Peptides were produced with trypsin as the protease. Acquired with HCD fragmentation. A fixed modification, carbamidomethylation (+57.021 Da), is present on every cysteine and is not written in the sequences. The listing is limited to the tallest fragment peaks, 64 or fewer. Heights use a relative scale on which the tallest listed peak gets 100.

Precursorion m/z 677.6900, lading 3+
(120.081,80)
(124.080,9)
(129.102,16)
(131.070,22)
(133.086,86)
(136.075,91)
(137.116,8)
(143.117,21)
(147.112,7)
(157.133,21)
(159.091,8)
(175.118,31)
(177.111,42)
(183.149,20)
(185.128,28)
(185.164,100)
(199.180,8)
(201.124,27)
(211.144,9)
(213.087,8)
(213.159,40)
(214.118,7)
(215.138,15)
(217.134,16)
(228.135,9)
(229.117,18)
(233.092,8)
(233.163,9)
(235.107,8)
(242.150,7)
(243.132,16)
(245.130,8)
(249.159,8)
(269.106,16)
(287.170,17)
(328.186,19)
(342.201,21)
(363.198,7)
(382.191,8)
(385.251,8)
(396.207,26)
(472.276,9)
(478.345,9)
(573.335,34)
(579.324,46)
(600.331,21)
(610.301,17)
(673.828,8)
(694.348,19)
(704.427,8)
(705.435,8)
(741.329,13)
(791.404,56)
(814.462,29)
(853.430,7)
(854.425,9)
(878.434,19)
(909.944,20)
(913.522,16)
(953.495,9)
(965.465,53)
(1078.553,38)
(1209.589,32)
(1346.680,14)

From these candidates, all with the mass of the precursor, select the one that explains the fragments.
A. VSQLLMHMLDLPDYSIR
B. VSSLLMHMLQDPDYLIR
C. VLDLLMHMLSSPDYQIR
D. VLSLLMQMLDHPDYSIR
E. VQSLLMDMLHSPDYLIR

Final answer: C, VLDLLMHMLSSPDYQIR. A count of matched b and y ions gives 1 for A, 1 for B, 14 for C, 3 for D and 2 for E.

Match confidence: 0.90
Labelled peaks:
ion	m/z
imm Y	136.075
y1	175.118
a2	185.164
int LS	201.124
int PD	213.087
b2	213.159
int LM-CO	217.134
int LD	229.117
int QI	242.150
int LM	245.130
int MH	269.106
b3	328.186
int LDL	342.201
int LMH	382.191
y6^2+	396.207
y4	579.324
y11^2+	673.828
y5	694.348
y6	791.404
y7	878.434
y15^2+	909.944
b8	953.495
y8	965.465
y9	1078.553
y10	1209.589